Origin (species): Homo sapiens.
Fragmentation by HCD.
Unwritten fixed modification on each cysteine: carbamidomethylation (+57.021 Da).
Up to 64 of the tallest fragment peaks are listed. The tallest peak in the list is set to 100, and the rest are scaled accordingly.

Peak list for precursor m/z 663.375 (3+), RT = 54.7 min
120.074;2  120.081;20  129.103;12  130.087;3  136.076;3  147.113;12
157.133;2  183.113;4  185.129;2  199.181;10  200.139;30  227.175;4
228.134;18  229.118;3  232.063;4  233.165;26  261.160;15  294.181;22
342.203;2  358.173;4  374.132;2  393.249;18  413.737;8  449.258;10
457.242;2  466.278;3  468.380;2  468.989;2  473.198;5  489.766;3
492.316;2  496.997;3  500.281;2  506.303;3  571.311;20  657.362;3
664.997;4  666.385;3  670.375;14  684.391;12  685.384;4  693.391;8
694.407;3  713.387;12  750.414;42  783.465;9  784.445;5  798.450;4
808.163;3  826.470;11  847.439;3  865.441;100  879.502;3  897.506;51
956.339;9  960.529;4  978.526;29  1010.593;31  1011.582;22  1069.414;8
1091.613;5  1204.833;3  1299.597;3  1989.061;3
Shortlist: {"NIVKEELALLDGSNVVFK": "99%"}
Formula: C90H150N22O28; Explained intensity: 71%; From protein: Prefoldin subunit 6 (PFDN6, O15212); Position in protein: 41-58; Stretches of unproven order: N1-I2, V3-E6, S13-N14
Identified fragments: imm F at 120.081; y1-H2O at 129.103; y1-NH3 at 130.087; y1 at 147.113; int(LA-CO) at 157.133; int(LA) at 185.129; int(LL-CO) at 199.181; a2 at 200.139; int(LL) at 227.175; b2 at 228.134; int(LD) at 229.118; y2 at 294.181; int(LLD) at 342.203; int(GSNV) at 358.173; int(DGSN) at 374.132; y3 at 393.249; b7^2 at 413.737; b8^2 at 449.258; y9^2 at 489.766; y4 at 492.316; precursor-H2O^3 at 657.362; a6 at 685.384; y6 at 693.391; b6 at 713.387; y7 at 750.414; b7 at 826.470; y8-H2O at 847.439; y8 at 865.441; b8-H2O at 879.502; b8 at 897.506; y9-H2O at 960.529; y9 at 978.526; b9 at 1010.593; y10 at 1091.613